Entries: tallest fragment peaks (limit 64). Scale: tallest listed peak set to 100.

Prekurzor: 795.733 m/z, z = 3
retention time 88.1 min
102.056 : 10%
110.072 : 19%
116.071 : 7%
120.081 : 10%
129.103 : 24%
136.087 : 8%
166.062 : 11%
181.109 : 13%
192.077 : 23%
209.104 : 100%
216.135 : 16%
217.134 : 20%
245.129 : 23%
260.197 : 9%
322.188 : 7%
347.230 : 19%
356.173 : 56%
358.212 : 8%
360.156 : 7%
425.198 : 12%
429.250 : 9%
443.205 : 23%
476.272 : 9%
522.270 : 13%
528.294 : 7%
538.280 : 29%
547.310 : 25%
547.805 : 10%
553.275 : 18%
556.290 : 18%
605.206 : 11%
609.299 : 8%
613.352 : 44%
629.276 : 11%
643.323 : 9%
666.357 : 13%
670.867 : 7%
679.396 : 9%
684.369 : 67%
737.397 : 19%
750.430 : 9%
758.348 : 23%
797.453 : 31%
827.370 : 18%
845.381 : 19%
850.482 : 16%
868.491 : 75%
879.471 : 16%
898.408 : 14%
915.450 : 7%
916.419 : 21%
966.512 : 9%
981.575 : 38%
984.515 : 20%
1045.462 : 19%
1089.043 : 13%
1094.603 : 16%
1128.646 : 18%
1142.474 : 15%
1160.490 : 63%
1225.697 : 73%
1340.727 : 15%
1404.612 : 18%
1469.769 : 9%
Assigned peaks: 260.197: y2 +KL; 347.230: y3 +S; 476.272: y4 +E; 547.310: y5 +A; 684.369: y6 +H; 797.453: y7 +I; 868.491: y8 +A; 981.575: y9 +I; 1128.646: y10 +F; 1225.697: y11 +P; 613.352: y11^2; 1340.727: y12 +D; 670.867: y12^2; 1469.769: y13 +E; 915.450: y17^2; 1089.043: y20^2 +FSI; 209.104: b2 +AH; 356.173: b3 +F; 443.205: b4 +S; 556.290: b5 +I; 643.323: b6 +S; 758.348: b7 +N(deam); 845.381: b8 +S; 916.419: b9 +A; 1045.462: b10 +E; 1160.490: b11 +D; 629.276: b12^2 +P; 1404.612: b13 +F; 666.357: y6-H2O; 850.482: y8-H2O; 425.198: b4-H2O; 538.280: b5-H2O; 827.370: b8-H2O; 898.408: b9-H2O; 1142.474: b11-H2O; 181.109: a2; 528.294: a5; 216.135: int SK; 217.134: int PF-CO; 245.129: int PF; 322.188: int AIH; 358.212: int PFI; 360.156: int DPF; 429.250: int PFIA; 679.396: int PFIAIH; 102.056: imm. E; 110.072: imm. H; 120.081: imm. F
Ranking: {"AHFSISN(deam)SAEDPFIAIHAESKL": 0.99}
Chemical formula: C107H161N27O35 | Matched intensity: 83% | Bond coverage: 19 of 21

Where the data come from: The analysed material came from Homo sapiens. The fragmentation method was HCD.